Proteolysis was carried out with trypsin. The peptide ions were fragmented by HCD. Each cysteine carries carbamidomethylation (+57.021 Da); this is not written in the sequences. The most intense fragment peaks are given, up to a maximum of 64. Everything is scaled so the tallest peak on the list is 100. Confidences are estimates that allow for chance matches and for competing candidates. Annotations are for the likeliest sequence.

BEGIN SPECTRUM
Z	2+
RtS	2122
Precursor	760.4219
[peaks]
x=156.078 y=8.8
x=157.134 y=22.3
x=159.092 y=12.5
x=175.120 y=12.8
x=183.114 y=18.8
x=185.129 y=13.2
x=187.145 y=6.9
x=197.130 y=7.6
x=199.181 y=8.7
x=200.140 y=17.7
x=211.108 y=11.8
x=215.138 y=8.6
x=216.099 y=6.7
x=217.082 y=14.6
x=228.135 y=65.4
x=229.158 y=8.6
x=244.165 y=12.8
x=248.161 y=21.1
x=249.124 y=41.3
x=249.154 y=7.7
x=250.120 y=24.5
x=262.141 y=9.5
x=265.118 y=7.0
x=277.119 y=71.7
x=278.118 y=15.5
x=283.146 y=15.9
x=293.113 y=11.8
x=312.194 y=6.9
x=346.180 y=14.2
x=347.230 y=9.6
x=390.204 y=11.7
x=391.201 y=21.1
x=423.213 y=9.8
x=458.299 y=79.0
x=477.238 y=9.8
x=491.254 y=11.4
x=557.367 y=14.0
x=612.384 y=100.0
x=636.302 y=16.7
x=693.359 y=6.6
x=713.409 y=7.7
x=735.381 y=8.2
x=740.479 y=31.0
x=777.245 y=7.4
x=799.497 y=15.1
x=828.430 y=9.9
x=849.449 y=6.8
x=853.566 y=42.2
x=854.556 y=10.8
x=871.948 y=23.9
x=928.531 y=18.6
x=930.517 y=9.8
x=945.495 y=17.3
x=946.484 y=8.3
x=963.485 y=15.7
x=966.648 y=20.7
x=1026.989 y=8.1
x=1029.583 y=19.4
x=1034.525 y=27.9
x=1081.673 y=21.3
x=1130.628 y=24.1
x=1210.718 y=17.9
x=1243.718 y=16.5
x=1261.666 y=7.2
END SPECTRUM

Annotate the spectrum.
248.16 y2, 249.12 a2, 277.12 b2, 312.19 int PIT, 390.20 b3, 458.30 y4, 491.25 b4, 557.37 y5, 799.50 y7, 928.53 y8, 1029.58 y9, 1130.63 y10, 1243.72 y11

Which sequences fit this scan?
FELTTEEIVPITK
Match probability: 99%
Probable co-eluting peptide: INYFSDDNTEDIIKPLNLR [z=3] - 175.12 y1, 228.14 b2, 391.20 b3, 612.38 y5, 740.48 y6, 853.57 y7, 966.65 y8, 1081.67 y9, 1210.72 y10